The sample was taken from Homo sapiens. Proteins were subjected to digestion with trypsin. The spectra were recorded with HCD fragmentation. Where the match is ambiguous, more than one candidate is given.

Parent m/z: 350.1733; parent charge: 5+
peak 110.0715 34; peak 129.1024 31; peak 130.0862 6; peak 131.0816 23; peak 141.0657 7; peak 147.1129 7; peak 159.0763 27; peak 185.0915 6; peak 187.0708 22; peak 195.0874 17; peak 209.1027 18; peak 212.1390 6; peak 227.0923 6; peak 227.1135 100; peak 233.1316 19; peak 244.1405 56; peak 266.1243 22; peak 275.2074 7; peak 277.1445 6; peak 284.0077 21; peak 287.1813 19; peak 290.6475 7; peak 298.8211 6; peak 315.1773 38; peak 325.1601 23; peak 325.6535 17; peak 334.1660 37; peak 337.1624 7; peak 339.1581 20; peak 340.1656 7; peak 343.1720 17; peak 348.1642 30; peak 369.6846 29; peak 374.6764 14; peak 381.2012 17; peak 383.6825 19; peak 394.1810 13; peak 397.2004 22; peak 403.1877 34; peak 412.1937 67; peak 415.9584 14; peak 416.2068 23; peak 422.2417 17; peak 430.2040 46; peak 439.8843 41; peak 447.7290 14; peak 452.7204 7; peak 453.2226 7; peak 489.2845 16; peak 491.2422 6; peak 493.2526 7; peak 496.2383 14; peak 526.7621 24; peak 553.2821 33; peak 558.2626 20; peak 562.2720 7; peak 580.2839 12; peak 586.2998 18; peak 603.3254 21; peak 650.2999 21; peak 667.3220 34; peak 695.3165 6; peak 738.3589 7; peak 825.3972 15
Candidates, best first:
1. SRADAGHAGVSANMM[Oxidation]KK [90%]
2. SRADAGHAGVSANM[Oxidation]MKK [10%]
Modifications: oxidation on M15; Elemental formula: C69H119N25O24S2; Calculated mass: 1745.8301 Da; Precursor mass error: -0.0 ppm; Explained intensity: 85%; Backbone bonds with an ion: 15 of 16; From protein: Spindlin-1 (SPIN1, Q9Y657); Organism: Homo sapiens; Residues whose order the peaks leave open: S1-R2
Ion assignments (first sequence): 110.0715 is imm. H, 129.1024 is y1-H2O, 130.0862 is y1-NH3, 131.0816 is int. SA-CO, 141.0657 is int. SA-H2O, 147.1129 is y1, 159.0763 is int. SA, 187.0708 is int. AD, 195.0874 is int. GH, 209.1027 is int. HA, 227.1135 is b2-NH3, 244.1405 is b2, 266.1243 is int. AGH, 275.2074 is y2, 277.1445 is y4^2, 287.1813 is a3, 315.1773 is b3, 325.6535 is y5-NH3^2, 334.1660 is y5^2, 337.1624 is b11^3, 339.1581 is b7-H2O^2, 343.1720 is int. RAD, 348.1642 is b7^2, 369.6846 is y6^2, 374.6764 is b8-H2O^2, 383.6825 is b8^2, 397.2004 is y11^3, 403.1877 is b9-H2O^2, 412.1937 is b9^2, 416.2068 is y12^3, 422.2417 is y3, 430.2040 is b4, 439.8843 is y13^3, 452.7204 is b10-H2O^2, 453.2226 is b10-H2O^2 M+1, 489.2845 is y4-CH4SO, 491.2422 is y9^2, 496.2383 is b11-H2O^2, 526.7621 is y10^2, 553.2821 is y4, 558.2626 is b6, 603.3254 is y5-CH4SO, 650.2999 is y5-NH3, 667.3220 is y5, 695.3165 is b7, 738.3589 is y6, 825.3972 is y7